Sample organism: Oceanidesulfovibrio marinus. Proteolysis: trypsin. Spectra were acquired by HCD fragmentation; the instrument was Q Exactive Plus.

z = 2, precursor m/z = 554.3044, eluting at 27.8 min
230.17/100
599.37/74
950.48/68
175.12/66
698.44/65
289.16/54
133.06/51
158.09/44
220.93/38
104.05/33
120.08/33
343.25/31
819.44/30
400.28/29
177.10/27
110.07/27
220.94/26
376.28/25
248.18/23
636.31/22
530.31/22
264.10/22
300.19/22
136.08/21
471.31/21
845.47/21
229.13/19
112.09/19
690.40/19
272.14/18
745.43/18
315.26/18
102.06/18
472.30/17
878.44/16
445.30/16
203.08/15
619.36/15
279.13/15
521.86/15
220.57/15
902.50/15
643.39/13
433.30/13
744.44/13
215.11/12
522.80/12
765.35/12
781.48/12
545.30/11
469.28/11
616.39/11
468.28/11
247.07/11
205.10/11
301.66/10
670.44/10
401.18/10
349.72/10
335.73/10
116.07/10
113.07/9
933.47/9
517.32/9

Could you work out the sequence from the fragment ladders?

The 2+ precursor ion, m/z 554.3044, has neutral mass 1106.594 Da.

With water plus a proton (19.018) as the starting point, the y ladder from the C-terminus reads:
y1 175.12: +156.10 = R
y? 289.16: +114.04 = maybe N, or G + G
y? 636.31: +347.15 = unidentified residues
y? 765.35: +129.04 = E
Going from the last y ion to the whole peptide (MH+): 342.25 = L/I with the terminal +229.16

b-ion series, N-terminus onward, starting at 1.007 (a proton):
b1 343.25: +342.24 = L/I with the terminal +229.16
b2 472.30: +129.05 = E
b3 619.36: +147.06 = F
b4 690.40: +71.04 = A
b5 819.44: +129.04 = E
Gap between the last b ion and the whole peptide (MH+, less water): 270.15 = a gap that fits N + R (order open)

Partial sequence: [+229.1629]-LEFAE[gap 114.04]R. L is written for L/I.

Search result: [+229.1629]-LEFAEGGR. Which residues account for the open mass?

Gap 114.04 -> GG (114.043)
Calculated mass 1106.592 Da; observed 1106.594 Da.

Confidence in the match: 0.99
Peaks accounted for: imm E = 102.06 | imm R-NH3 = 112.09 | imm F = 120.08 | y1-NH3 = 158.09 | y1 = 175.12 | y2-NH3 = 215.11 | cleaved tag = 230.17 | y3-NH3 = 272.14 | y3 = 289.16 | a1 = 315.26 | b1 = 343.25 | y4-NH3 = 401.18 | b2 = 472.30 | precursor-H2O^2 = 545.30 | b3 = 619.36 | y6 = 636.31 | b4 = 690.40 | y7 = 765.35 | b5 = 819.44